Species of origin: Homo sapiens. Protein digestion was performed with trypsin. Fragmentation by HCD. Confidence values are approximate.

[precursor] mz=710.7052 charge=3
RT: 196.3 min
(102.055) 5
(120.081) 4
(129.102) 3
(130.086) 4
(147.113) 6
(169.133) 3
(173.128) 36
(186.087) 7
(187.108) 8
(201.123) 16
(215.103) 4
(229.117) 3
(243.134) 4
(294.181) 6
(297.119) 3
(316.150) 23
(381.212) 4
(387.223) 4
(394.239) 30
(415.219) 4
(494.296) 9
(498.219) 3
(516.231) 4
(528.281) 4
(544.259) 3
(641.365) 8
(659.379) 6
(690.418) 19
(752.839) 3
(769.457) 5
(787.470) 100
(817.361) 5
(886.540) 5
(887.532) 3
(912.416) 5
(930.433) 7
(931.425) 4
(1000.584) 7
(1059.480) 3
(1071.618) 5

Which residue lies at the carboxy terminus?
It is lysine (K).

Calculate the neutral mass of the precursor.
Taking the proton mass 1.00728 off the m/z and then multiplying by 3 gives 2129.094 Da.

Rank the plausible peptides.
SLDVETDGLEANVPPVSFLK (prob. 98%)

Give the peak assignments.
  102.055 immonium E
  120.081 immonium F
  129.102 y1-H2O
  130.086 y1-NH3
  147.113 y1
  173.128 a2
  186.087 int AN
  187.108 int VS
  201.123 b2
  215.103 int DV
  229.117 int LD
  243.134 int LE
  294.181 int VPP
  316.150 b3
  381.212 int PPVS
  387.223 a4
  394.239 y7(2+)
  415.219 b4
  494.296 y4
  528.281 int PPVSF
  544.259 b5
  641.365 int PPVSFL
  690.418 y6
  769.457 y7-H2O
  787.470 y7
  817.361 b8
  886.540 y8
  930.433 b9
  1000.584 y9
  1059.480 b10
  1071.618 y10

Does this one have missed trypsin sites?
Missed sites: 0.

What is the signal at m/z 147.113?
That peak, m/z 147.113, is y1: the last residue (K), charge 1+.

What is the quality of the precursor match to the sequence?
The m/z calculates to 710.7037, so the error is +2.1 ppm.

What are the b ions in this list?
b2, b3, b4, b5, b8, b9 and b10.